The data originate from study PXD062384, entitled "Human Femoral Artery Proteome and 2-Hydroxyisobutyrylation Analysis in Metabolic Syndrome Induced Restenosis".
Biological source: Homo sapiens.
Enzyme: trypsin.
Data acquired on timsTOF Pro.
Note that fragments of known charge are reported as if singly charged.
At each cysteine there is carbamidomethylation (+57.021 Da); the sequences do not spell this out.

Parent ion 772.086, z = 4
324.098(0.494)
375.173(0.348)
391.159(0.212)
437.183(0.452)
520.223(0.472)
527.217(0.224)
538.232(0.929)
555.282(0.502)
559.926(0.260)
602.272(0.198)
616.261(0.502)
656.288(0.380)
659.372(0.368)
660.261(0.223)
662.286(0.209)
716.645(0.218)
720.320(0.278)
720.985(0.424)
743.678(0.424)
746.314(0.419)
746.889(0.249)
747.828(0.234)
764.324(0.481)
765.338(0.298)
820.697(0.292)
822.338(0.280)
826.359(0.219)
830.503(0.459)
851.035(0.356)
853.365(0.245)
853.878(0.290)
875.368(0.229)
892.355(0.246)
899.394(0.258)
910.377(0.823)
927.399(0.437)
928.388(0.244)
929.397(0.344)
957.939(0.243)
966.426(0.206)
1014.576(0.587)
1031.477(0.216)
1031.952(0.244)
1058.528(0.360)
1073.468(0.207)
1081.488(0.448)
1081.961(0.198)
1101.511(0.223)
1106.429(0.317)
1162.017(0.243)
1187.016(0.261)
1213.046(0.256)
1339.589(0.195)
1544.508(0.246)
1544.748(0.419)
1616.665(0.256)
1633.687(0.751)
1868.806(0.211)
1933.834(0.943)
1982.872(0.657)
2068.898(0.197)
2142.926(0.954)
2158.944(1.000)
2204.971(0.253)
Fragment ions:
1633.687,y14
910.377,y16(2+)
2158.944,y19
720.320,y19(3+)
324.098,b2
437.183,b3
538.232,b4
764.324,b6
927.399,b7
1073.468,b18(2+)
1616.665,y14-NH3
520.223,b4-H2O
746.314,b6-H2O
899.394,a7
616.261,PEYPE internal
Top candidate: YCLTPEYPELGEPAHNHHAHN[+0.9840]YYNSA - 0.35; YCLTPEYPELGEPAHNHHAHNYYN[+0.9840]SA - 0.30; YCLTPEYPELGEPAHN[+0.9840]HHAHNYYNSA - 0.20
These differ only in where the modification sits.
Observed mass: 3084.315 Da